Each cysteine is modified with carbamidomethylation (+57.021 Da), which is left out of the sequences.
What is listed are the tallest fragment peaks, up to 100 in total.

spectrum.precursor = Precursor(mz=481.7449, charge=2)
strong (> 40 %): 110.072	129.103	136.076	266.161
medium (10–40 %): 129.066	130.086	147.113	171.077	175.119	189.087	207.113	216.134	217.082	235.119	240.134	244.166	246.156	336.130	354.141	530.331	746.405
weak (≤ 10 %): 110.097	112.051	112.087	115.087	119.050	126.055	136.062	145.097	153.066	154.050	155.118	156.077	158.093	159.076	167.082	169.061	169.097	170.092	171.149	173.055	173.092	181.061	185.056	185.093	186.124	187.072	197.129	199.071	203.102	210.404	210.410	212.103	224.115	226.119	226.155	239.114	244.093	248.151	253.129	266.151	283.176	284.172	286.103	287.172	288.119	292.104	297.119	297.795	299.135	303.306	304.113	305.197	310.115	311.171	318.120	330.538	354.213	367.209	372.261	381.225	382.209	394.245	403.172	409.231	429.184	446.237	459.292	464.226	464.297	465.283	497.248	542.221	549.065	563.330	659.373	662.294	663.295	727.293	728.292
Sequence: TDSEASKPK
Assignment confidence: very high
Competing matches: none found
Modifications: none
Chemical formula: C39H67N11O17
Calculated monoisotopic mass: 961.4716 Da
Error: +3.7 ppm
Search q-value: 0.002
Source protein: SAFB-like transcription modulator (Sltm, Q8CH25)
Location: 272-280
Species: Mus musculus
Peaks accounted for: y(1)+ at 147.113, y(2)+ at 244.166, y(3)+ at 372.261, y(4)+ at 459.292, y(5)+ at 530.331, y(6)+ at 659.373, y(7)+ at 746.405, b(2)+ at 217.082, b(3)+ at 304.113, y(1)-H2O+ at 129.103, y(1)-NH3+ at 130.086, y(2)-H2O+ at 226.155, b(2)-H2O+ at 199.071, b(3)-H2O+ at 286.103, a(2)+ at 189.087

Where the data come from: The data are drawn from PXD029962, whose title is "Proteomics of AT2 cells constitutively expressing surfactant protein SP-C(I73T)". Species of origin: Mus musculus. Experimental condition: strain: C57BL/6J; material: isolated lung alveolar type 2 cells; genotype: Sftpc I73T knock-in (I73T/CreERT). The enzyme used for digestion was trypsin. Mass spectrometer: Q Exactive HF. Fragmentation method: HCD.